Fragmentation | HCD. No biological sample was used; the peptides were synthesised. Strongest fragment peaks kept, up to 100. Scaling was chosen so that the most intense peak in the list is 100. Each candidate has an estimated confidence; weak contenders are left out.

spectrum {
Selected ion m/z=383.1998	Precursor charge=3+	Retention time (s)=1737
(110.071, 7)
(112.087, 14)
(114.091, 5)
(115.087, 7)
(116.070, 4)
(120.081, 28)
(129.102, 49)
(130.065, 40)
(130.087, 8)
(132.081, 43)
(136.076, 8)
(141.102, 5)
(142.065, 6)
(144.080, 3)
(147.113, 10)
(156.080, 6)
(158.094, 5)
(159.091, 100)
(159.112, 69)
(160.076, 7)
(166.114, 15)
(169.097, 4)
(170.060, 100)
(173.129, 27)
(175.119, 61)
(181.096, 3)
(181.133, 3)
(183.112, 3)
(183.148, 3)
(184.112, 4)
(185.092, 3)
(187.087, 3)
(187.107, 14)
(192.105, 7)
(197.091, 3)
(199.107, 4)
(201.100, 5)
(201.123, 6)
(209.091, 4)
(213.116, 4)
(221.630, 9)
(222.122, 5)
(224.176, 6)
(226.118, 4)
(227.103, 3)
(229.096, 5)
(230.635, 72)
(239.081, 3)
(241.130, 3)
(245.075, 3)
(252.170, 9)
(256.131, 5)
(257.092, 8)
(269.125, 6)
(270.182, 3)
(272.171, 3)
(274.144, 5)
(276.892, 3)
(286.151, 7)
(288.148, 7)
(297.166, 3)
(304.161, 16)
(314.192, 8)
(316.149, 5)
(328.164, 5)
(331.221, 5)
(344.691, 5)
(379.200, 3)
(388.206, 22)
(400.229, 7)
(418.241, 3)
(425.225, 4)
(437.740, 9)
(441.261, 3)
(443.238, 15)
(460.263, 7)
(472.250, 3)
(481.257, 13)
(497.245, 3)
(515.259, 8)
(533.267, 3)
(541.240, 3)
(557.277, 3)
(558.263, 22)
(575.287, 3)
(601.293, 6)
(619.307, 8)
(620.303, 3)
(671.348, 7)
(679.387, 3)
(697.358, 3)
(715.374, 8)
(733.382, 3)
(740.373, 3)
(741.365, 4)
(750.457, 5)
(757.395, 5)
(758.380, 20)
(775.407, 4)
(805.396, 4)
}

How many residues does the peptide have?
9 residues in total.

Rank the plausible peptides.
* WSVSIDERR, 0.99

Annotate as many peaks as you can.
112.087: Imm-R-NH3
158.094: y1-NH3
159.091: Imm-W
166.114: y2(2+)
175.119: y1
221.630: y3-H2O(2+)
222.122: y3-NH3(2+)
230.635: y3(2+)
288.148: y4(2+)
314.192: y2-NH3
316.149: int. SID
331.221: y2
344.691: y5(2+)
379.200: y6-H2O(2+)
388.206: y6(2+)
437.740: y7(2+)
443.238: y3-NH3
460.263: y3
472.250: y8-H2O(2+)
481.257: y8(2+)
557.277: y4-H2O
558.263: y4-NH3
575.287: y4
671.348: y5-NH3
757.395: y6-H2O
758.380: y6-NH3
775.407: y6

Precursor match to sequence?
m/z calculated: 383.2000. Resulting error: -0.5 ppm.

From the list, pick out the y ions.
y1, y2, y3, y4, y5, y6, y7 and y8.

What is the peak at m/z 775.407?
Ion y6 is the peak at m/z 775.407: the last 6 residues (SIDERR), charge 1+.